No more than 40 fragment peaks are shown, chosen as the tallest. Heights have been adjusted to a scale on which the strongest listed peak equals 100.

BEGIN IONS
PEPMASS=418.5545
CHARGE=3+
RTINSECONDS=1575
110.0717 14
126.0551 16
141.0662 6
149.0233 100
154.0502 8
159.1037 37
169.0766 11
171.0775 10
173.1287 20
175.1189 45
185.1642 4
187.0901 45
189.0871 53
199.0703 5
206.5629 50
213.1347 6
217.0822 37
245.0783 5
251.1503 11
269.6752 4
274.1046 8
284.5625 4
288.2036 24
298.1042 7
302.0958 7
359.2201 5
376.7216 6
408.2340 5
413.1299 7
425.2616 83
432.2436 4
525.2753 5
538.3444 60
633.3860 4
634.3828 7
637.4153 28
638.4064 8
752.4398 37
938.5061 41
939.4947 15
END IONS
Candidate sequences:
  VSEGEDVIHLR [confident, 99%]
Chemical formula: C53H88N16O19; Theoretical neutral mass: 1252.6412 Da; Precursor error: +0.4 ppm; Matched intensity: 57%; Backbone bonds with an ion: 7 of 10; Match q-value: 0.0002; Measured neutral mass: 1252.642 Da; Order taken from the database: V1-E3, G4-E5
Peak labels:
425.2616: y3
538.3444: y4
189.0871: internal SE-CO
175.1189: y1
938.5061: y8
752.4398: y6
217.0822: internal SE
637.4153: y5
288.2036: y2
110.0717: immonium H
251.1503: internal IH
274.1046: internal SEG
302.0958: internal GED
376.7216: y6++
213.1347: y3++
245.0783: internal ED
408.2340: y3-NH3
525.2753: y9-H2O++
199.0703: internal SE-H2O
432.2436: y7-H2O++
269.6752: y4++

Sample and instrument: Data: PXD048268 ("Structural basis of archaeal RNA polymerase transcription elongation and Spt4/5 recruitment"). The sample originates from Pyrococcus furiosus. The sample: strain: HisOnly; material: His-tag affinity eluate from cell lysate; genotype: plasmid expressing 6xHis-tag only; treatment: pulldown bait: His-tag only (control); time: 12 hours growth; medium: half-strength SME with yeast extract, peptone, pyruvate; setting: 95 °C, anaerobic. Enzyme: trypsin. Acquired on Q Exactive HF.